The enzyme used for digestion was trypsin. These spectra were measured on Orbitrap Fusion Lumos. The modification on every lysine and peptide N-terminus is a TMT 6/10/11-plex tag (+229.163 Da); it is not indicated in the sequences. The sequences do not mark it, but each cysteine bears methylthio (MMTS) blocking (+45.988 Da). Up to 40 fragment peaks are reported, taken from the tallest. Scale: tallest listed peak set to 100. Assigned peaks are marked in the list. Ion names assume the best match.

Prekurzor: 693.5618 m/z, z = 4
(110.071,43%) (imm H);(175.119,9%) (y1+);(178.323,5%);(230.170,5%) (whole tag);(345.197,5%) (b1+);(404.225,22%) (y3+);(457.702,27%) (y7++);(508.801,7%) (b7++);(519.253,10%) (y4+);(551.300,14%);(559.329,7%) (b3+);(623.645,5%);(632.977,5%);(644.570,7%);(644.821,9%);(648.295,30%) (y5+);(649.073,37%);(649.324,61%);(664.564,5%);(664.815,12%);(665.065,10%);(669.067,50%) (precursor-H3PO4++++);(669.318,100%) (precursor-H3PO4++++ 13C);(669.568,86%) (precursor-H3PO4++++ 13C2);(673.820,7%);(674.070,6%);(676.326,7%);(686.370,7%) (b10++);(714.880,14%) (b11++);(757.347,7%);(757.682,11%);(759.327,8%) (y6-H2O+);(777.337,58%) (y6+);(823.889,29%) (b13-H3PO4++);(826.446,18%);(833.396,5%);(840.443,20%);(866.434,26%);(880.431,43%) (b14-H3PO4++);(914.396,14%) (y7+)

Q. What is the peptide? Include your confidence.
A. DLTLSTRPEEGCS[+79.9663]LHEEDTQR [secure]

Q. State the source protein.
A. Telethonin (Tcap, O70548), residues 27 to 47 (shared; other genes: 1).

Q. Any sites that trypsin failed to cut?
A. No missed sites.

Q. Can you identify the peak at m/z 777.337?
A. The ion at m/z 777.337 is y6+, corresponding to the last 6 residues (EEDTQR), charge 1+.

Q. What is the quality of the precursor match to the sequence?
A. By calculation the m/z is 693.5608, which means an error of +1.4 ppm.